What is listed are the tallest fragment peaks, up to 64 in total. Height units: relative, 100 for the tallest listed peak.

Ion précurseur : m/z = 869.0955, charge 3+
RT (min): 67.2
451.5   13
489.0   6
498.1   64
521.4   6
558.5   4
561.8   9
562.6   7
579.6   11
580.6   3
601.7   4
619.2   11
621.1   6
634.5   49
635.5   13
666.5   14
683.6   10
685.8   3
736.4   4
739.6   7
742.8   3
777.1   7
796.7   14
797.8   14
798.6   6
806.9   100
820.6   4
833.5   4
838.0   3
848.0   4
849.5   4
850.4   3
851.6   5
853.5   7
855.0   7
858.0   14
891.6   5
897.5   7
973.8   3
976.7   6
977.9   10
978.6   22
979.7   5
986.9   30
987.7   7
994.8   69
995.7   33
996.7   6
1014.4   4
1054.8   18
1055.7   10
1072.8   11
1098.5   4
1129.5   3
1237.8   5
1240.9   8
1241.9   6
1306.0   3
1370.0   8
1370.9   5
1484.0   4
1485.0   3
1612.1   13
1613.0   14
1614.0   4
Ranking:
  [TMTpro]-SEIPC[Carbamidomethyl]YWENQPTGC[Carbamidomethyl]QK[TMTpro]: 99%
Modifications: a TMTpro tag on the N-terminus, carbamidomethylation on C5, carbamidomethylation on C14 and a TMTpro tag on K16; Monoisotopic mass: 2604.2598 Da; Precursor mass error: +1.9 ppm; Explained intensity: 72%; Cleavages seen: 12 of 15; Observed mass: 2604.265 Da; Stretches of unproven order: S1-E2, P4-C5, P11-T12
Peak assignments: y1 (451.5), y2 (579.6), y3 (739.6), y4 (796.7), y6 (994.8), y6 2+ (498.1), y8 2+ (619.2), y9 2+ (683.6), y11 2+ (858.0), y13 2+ (986.9), b2 (521.4), b3 (634.5), b5 (891.6), b6 (1054.8), b7 (1240.9), b8 (1370.0), b8 2+ (685.8), b9 (1484.0), b9 2+ (742.8), b10 (1612.1), b10 2+ (806.9), b14 2+ (1014.4), y6-H2O (976.7), y2 isotope (580.6), b3 isotope (635.5), y6 isotope (995.7), b6 isotope (1055.7), b7 isotope (1241.9), b8 isotope (1370.9), b9 isotope (1485.0), b10 isotope (1613.0)

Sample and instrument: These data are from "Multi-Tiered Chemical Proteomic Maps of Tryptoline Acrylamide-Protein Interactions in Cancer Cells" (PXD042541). The sample is from Homo sapiens. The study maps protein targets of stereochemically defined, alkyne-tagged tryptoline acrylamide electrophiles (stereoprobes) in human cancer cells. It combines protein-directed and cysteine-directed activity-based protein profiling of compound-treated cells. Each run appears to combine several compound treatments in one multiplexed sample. Conditions of this sample: strain: Ramos; material: cells. Digestion enzyme: trypsin. Fragmentation technique: CID. Expect fragment mass errors of up to 0.5 m/z.